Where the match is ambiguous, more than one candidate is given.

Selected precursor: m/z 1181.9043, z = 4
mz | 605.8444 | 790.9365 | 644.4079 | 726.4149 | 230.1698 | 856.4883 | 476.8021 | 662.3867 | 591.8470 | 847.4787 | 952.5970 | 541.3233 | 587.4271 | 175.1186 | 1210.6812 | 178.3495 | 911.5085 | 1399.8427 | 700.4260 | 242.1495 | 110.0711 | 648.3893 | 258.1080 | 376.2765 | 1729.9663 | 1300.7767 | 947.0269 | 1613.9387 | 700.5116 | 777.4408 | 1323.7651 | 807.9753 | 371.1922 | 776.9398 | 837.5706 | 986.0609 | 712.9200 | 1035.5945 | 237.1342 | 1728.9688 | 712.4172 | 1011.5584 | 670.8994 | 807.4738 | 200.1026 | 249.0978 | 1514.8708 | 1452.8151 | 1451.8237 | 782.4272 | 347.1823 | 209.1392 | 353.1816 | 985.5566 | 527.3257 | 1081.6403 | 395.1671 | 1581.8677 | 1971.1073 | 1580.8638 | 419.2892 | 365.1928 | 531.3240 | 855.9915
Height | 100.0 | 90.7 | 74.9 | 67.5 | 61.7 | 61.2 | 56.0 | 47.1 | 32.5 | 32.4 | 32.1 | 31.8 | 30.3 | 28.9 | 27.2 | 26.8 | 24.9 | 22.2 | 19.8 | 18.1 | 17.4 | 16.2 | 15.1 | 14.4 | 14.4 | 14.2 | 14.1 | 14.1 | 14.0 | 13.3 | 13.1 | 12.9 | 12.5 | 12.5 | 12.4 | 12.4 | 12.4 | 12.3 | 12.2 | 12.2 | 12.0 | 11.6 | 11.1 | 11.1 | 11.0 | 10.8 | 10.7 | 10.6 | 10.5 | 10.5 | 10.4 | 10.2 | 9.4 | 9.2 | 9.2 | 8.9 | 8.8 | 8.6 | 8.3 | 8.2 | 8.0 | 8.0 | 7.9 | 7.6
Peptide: [TMT6plex]-K[TMT6plex]LHDEEIQELQAQIQEQHVQIDVDVSK[TMT6plex]PDLTAALR
Match probability: 99%
Formula: C198[13C]12H346N53[15N]3O66 | Error: +2.7 ppm | Intensity explained: 84% | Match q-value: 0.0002 | Taxon: Mus musculus | Order not fixed by the main ion series: Q13-V19, Q20-I21, S26-K27, P28-D29, T31-L34
Marked peaks: {"175.1186": "y1+", "531.3240": "y5+", "644.4079": "y6+", "856.4883": "y8+", "1300.7767": "y10+", "1399.8427": "y11+", "700.4260": "y11++", "1514.8708": "y12+", "1613.9387": "y13+", "807.4738": "y13++", "1728.9688": "y14+", "985.5566": "y16++", "587.4271": "b1+", "700.5116": "b2+", "837.5706": "b3+", "419.2892": "b3++", "952.5970": "b4+", "476.8021": "b4++", "1081.6403": "b5+", "541.3233": "b5++", "1210.6812": "b6+", "605.8444": "b6++", "1323.7651": "b7+", "662.3867": "b7++", "1451.8237": "b8+", "726.4149": "b8++", "1580.8638": "b9+", "790.9365": "b9++", "847.4787": "b10++", "911.5085": "b11++", "947.0269": "b12++", "782.4272": "b9-NH3++", "200.1026": "int QA", "209.1392": "int HV-CO", "237.1342": "int HV", "242.1495": "int IQ", "258.1080": "int QE", "353.1816": "int EIQ-H2O", "365.1928": "int QHV", "371.1922": "int EIQ", "395.1671": "int EQH", "110.0711": "immonium H", "230.1698": "tag ion", "807.9753": "y13++ 13C", "986.0609": "y16++ 13C", "1452.8151": "b8+ 13C", "1581.8677": "b9+ 13C", "1729.9663": "y14+ 13C"}

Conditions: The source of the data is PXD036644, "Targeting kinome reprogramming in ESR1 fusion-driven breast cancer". The study's record names Homo sapiens and Mus musculus. The peptides come from proteins digested with trypsin. Instrument and fragmentation method: LTQ Orbitrap, HCD.